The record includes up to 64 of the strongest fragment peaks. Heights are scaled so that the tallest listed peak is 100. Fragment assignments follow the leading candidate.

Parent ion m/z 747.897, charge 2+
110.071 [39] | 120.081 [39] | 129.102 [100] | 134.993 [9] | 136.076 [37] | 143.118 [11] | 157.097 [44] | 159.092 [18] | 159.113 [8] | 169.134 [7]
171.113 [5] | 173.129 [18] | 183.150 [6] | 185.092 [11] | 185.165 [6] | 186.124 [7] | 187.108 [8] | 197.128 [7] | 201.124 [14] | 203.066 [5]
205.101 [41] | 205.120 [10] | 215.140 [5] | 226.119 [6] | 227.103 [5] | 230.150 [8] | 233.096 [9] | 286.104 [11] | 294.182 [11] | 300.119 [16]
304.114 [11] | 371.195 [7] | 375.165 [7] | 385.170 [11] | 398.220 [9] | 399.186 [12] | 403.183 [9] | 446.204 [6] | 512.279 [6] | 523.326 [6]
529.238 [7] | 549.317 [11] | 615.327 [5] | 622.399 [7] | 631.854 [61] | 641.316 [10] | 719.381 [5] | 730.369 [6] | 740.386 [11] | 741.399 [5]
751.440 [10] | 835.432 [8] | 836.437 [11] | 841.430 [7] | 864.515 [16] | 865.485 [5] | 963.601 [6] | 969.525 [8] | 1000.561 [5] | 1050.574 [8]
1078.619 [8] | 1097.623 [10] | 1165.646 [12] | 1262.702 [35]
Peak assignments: Imm-F = 120.081; a2+ = 205.101; b2+ = 233.096; y2+ = 294.182; int(PSD) = 300.119; int(PSDV) = 399.186; y4+ = 523.326; y5+ = 622.399; y11++ = 631.854; int(PSDVLE) = 641.316; y6+ = 751.440; y7+ = 864.515; y8+ = 963.601; y9+ = 1078.619; y10+ = 1165.646; y11+ = 1262.702
Putative peptide: TMPSDVLEVTKKF [0.99]
Mods: none | Calculated mass: 1493.7800 Da | Intensity explained: 34% | Bonds covered: 9 of 12 | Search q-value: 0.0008 | From protein: Eukaryotic initiation factor 4A-I (EIF4A1, P60842) | Stretches of unproven order: T1-M2, T10-K11, K12-F13

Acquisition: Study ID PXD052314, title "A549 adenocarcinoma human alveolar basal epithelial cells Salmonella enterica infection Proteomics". Organisms in this study: Escherichia coli and Homo sapiens. Recorded for this sample: strain: A549; material: cells. The workflow contained no protease digestion step. For these measurements the instrument was Orbitrap Exploris 480 and fragmentation was done by HCD.